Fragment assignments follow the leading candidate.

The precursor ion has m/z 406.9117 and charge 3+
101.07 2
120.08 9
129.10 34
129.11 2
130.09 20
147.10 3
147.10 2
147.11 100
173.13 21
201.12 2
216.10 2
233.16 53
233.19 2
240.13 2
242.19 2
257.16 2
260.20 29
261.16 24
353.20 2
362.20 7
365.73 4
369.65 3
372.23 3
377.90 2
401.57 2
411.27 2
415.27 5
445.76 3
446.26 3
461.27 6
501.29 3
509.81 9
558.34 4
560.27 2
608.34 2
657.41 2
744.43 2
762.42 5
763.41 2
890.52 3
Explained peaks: y1 +K = 147.11 | y3 +SQ = 362.20 | y4 +V = 461.27 | y5 +F = 608.34 | y6^2 +P = 353.20 | y7 +G = 762.42 | y8 +K = 890.52 | y8^2 = 445.76 | y9^2 +K = 509.81 | y10^3 +L = 377.90 | b2 +SL = 201.12 | y1-H2O = 129.10 | y1-NH3 = 130.09 | y2-H2O = 257.16 | y9-NH3^2 = 501.29 | a2 = 173.13 | internal-SQ = 216.10 | internal-LK = 242.19 | internal-KKGP = 411.27 | Q immonium = 101.07 | F immonium = 120.08 | y8^2 isotope = 446.26
Best hit: SLKKGPFVSQK, probability 99%
Modified residues: none | Molecular formula: C56H95N15O15 | Precursor mass error: +0.1 ppm | Backbone bonds with an ion: 9 of 10 | Source protein: Small ribosomal subunit protein uS19 (rpsS, B2UMT6) | Protein positions: 4-14 | Taxon: Akkermansia muciniphila | Precursor neutral mass: 1217.713 Da | Order taken from the database: S9-Q10

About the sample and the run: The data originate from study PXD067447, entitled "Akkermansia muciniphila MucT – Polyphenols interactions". The sample originates from Akkermansia muciniphila ATCC BAA-835. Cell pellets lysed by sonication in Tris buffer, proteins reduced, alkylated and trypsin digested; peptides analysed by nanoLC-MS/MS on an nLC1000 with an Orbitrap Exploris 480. Recorded for this sample: strain: MucT (ATCC BAA-835); material: cells; medium: basal medium; treatment: vehicle control; time: 12 h. The proteins were cleaved with trypsin. The instrument was Orbitrap Exploris 480, and the fragmentation method was HCD.